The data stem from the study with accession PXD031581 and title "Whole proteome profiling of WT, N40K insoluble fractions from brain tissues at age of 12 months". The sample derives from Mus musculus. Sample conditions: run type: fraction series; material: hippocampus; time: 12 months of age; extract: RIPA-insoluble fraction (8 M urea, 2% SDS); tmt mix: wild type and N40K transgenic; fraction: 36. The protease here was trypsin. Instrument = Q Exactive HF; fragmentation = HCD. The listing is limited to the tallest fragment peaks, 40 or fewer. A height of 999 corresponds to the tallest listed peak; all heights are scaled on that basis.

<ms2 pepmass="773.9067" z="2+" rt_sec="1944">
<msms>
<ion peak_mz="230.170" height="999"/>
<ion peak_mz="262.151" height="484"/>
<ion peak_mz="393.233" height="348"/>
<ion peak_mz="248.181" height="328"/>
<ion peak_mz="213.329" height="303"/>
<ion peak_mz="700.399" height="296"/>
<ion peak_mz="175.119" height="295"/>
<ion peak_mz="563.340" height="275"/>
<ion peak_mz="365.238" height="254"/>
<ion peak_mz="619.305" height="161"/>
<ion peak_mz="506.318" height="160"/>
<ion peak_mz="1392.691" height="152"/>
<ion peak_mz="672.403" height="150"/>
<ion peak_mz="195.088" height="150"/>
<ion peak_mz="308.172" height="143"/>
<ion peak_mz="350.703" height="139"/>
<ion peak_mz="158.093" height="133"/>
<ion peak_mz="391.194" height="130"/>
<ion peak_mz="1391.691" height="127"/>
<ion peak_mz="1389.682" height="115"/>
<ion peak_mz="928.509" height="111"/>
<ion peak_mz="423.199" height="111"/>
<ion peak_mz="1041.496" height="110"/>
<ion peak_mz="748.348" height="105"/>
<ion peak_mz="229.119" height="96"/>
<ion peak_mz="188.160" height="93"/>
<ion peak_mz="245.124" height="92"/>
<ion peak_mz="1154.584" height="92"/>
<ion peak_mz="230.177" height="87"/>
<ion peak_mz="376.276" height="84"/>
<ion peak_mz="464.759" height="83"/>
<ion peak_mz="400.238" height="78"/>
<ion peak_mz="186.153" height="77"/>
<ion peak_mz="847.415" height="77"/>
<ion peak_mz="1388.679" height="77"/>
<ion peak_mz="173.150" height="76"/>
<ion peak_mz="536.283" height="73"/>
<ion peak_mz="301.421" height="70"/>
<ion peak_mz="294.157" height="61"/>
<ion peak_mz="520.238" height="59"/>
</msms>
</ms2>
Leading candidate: [+229.1629]-YLGHVEVEESR (confidence 99%)
Mods: a TMT 6/10/11-plex tag on the N-terminus; Molecular formula: C65[13C]4H108N17[15N]O22; Intensity explained: 74%; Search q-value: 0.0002; Source protein: Numb-like protein (Numbl, O08919); Organism: Mus musculus; Precursor neutral mass: 1545.799 Da
Assignments:
- 230.170: tag ion
- 262.151: y2
- 393.233: b1
- 700.399: b4
- 175.119: y1
- 563.340: b3
- 365.238: a1
- 619.305: y5
- 506.318: b2
- 672.403: a4
- 195.088: internal GH
- 308.172: internal LGH
- 158.093: y1-NH3
- 391.194: y3
- 928.509: b6
- 423.199: internal GHVE
- 1041.496: y9
- 748.348: y6
- 229.119: internal VE
- 245.124: y2-NH3
- 1154.584: y10
- 464.759: b6++
- 400.238: b5++
- 847.415: y7
- 294.157: internal GHV
- 520.238: y4